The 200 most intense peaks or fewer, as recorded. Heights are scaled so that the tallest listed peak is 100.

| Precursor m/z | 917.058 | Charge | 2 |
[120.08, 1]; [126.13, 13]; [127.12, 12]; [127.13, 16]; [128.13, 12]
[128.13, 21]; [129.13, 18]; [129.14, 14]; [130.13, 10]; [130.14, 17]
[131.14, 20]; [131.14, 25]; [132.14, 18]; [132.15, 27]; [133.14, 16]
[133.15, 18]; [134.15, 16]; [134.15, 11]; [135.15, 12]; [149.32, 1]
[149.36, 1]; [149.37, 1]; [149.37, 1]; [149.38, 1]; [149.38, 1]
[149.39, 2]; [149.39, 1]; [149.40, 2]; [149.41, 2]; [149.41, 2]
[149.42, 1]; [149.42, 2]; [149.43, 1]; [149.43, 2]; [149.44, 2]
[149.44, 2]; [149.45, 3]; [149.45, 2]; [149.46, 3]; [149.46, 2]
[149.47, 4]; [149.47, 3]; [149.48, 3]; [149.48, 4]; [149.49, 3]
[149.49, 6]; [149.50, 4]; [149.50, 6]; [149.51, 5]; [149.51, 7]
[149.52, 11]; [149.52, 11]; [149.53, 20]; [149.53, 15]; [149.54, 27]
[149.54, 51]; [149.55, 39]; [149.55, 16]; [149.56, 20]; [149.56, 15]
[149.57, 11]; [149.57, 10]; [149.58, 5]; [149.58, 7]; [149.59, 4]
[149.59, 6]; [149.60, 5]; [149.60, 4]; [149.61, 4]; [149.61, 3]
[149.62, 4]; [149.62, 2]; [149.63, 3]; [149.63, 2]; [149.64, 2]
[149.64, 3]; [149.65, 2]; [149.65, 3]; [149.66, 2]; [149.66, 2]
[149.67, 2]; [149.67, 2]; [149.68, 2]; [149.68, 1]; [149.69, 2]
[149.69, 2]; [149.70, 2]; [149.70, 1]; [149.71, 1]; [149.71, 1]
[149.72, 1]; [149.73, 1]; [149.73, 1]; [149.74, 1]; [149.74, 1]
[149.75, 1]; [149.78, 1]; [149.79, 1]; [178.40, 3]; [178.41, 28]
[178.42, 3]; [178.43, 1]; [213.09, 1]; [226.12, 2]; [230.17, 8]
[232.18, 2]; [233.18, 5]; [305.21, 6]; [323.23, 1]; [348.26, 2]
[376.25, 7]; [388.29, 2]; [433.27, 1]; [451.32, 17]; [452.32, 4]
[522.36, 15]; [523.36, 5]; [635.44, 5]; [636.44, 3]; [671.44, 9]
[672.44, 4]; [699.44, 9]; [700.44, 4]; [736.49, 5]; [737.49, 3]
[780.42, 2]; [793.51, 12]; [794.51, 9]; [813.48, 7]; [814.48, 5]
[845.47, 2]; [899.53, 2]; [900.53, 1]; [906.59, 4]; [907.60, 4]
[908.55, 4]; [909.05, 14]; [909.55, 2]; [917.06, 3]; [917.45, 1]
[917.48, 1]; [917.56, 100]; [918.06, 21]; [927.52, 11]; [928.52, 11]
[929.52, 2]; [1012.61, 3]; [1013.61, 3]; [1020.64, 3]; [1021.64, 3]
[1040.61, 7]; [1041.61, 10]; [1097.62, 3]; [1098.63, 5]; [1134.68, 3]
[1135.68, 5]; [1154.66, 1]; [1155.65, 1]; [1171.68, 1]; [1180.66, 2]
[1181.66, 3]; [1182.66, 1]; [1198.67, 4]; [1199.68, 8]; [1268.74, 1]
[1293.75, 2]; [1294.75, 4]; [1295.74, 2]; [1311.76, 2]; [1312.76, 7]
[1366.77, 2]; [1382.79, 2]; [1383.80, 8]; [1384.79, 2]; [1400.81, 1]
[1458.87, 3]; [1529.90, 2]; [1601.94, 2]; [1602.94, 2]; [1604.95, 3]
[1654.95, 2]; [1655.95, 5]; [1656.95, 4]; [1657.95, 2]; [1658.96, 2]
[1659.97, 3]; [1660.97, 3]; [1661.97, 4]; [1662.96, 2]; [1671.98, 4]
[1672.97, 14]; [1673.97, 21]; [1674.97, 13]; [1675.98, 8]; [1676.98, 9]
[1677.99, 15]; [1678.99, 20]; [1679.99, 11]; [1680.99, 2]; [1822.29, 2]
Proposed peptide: (+304.21)-AD(-18.01)LINNLGTIAK(+304.21) (prob. 85%)
Modified residues: a TMTpro tag on the N-terminus, dehydration on D2 and a TMTpro tag on K12
Molecular formula: C70[13C]14H143N17[15N]4O23
Explained intensity: 37%
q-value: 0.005
Order not shown by the fragments: D2-I4
Annotation: 126.13 reporter, 127.12 reporter, 127.13 reporter, 128.13 reporter, 128.13 reporter, 129.13 reporter, 129.14 reporter, 130.13 reporter, 130.14 reporter, 131.14 reporter, 131.14 reporter, 132.14 reporter, 132.15 reporter, 133.14 reporter, 133.15 reporter, 134.15 reporter, 134.15 reporter, 135.15 reporter, 305.21 whole tag, 348.26 a1, 376.25 b1, 451.32 y1, 452.32 y1 isotope, 522.36 y2, 523.36 y2 isotope, 635.44 y3, 636.44 y3 isotope, 671.44 a4, 672.44 a4 isotope, 699.44 b4, 700.44 b4 isotope, 736.49 y4, 737.49 y4 isotope, 793.51 y5, 794.51 y5 isotope, 813.48 b5, 814.48 b5 isotope, 899.53 a6, 900.53 a6 isotope, 906.59 y6, 907.60 y6 isotope, 908.55 p-NH3^2, 917.06 p^2, 927.52 b6, 928.52 b6 isotope, 929.52 b6 2nd isotope, 1012.61 a7, 1013.61 a7 isotope, 1020.64 y7, 1021.64 y7 isotope, 1040.61 b7, 1097.62 b8, 1134.68 y8, 1180.66 b9-H2O, 1198.67 b9, 1293.75 b10-H2O, 1311.76 b10, 1382.79 b11

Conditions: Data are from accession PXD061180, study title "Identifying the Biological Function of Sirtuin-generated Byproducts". Taxon: Homo sapiens. Recorded for this sample: strain: HCT116; material: cell lysate; extract: soluble fraction after 48-58 °C heat gradient; multiplexed treatments: water control, O-acetyl-ADP-ribose, ADP-ribose, nicotinamide, NAD, AMP (1 mM each). Protein digestion was performed with trypsin. Measured on Orbitrap Fusion Lumos (HCD).